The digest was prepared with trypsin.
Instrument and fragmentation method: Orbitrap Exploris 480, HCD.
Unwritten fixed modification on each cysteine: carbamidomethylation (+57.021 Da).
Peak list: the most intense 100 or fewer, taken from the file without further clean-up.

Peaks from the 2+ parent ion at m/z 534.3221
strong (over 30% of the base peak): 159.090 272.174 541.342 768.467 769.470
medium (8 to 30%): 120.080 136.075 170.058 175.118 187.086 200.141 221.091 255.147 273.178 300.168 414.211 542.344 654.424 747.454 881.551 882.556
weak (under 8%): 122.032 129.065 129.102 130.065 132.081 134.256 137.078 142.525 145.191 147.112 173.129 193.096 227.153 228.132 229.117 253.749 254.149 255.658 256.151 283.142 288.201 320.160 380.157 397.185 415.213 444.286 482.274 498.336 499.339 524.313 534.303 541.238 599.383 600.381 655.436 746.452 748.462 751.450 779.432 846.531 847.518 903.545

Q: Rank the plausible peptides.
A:
1) WINIPGVIR | near certain, 99%

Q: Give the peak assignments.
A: 159.090 imm. W, 175.118 y1, 228.132 internal IN, 254.149 internal PGV, 272.174 a2, 273.178 a2 isotope, 288.201 y2, 300.168 b2, 397.185 b3-NH3, 414.211 b3, 415.213 b3 isotope, 444.286 y4, 524.313 y5-NH3, 541.342 y5, 542.344 y5 isotope, 654.424 y6, 768.467 y7, 769.470 y7 isotope, 881.551 y8, 882.556 y8 isotope

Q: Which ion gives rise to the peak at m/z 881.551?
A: m/z 881.551 is labelled y8, which refers to the last 8 residues (INIPGVIR), charge 1+.

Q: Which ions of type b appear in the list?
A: b2 and b3.